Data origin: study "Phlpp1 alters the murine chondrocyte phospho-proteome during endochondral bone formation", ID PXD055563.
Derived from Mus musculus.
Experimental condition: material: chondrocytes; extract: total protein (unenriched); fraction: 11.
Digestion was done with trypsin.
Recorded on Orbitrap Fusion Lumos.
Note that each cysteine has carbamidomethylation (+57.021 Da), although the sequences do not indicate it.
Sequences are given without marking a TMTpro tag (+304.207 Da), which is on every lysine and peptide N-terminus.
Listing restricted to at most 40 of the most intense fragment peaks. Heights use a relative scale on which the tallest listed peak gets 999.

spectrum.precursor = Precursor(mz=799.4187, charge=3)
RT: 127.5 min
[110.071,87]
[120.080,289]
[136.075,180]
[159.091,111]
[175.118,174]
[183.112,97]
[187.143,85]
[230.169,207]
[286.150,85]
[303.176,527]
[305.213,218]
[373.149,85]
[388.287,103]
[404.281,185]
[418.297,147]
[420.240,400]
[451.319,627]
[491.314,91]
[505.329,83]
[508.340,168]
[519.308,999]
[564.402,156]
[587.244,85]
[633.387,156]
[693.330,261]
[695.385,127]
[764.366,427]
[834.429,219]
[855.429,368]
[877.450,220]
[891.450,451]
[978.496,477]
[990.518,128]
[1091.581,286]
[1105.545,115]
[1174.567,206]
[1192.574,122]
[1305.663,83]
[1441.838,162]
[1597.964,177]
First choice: DVPW(+31.99)GVDSLITLAFQDQR [90%]
Modifications: dioxidation on W4; Formula: C101[13C]7H167N25[15N]2O34; Precursor error: -0.1 ppm; Matched intensity: 66%; Cleavages seen: 14 of 17; Source protein: Fascin (Fscn1, Q61553); Taxon: Mus musculus; Observed mass: 2395.234 Da; Residues the ladder does not order: P3-W4, F14-D16
Ion assignments:
imm(F)	120.08
imm(W)	159.09
y1	175.12
y2-17	286.15
y2	303.18
cleaved tag	305.21
int PW(+31.99)G	373.15
b1	420.24
a2	491.31
b2	519.31
int PW(+31.99)GVD	587.24
y5	693.33
y6	764.37
b4	834.43
y7	877.45
b5	891.45
y8	978.50
b6	990.52
y9	1091.58
b7	1105.55
b8-18	1174.57
b8	1192.57
b9	1305.66